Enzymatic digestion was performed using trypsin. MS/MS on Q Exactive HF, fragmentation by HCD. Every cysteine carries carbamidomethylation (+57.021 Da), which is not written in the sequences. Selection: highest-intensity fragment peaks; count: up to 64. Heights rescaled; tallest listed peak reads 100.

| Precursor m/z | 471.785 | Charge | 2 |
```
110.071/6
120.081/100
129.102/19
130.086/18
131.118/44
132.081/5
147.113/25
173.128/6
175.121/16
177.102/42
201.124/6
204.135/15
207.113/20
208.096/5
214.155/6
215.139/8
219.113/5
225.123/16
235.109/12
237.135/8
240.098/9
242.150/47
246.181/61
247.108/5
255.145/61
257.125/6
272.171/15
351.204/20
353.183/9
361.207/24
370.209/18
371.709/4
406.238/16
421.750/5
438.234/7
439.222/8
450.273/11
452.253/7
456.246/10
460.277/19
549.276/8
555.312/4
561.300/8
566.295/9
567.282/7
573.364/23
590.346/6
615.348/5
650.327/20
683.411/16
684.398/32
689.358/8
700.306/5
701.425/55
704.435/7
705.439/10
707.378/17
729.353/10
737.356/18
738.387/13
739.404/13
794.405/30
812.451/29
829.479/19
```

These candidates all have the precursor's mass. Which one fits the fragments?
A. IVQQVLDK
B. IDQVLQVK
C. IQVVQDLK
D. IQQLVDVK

Chosen: D (IQQLVDVK). Matches (b and y ions) = 2 for A, 4 for B, 4 for C and 9 for D.

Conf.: very strong, 99%
Annotation: y1 (147.11), y2 (246.18), y3 (361.21), y4 (460.28), y5 (573.36), y6 (701.43), y7 (829.48), b2 (242.15), b3 (370.21), y1-18 (129.10), y1-17 (130.09), y6-18 (683.41), y6-17 (684.40), y7-17 (812.45), y7-18^2+ (406.24), b2-17 (225.12), b3-17 (353.18), a2 (214.16), internal QLVD (456.25)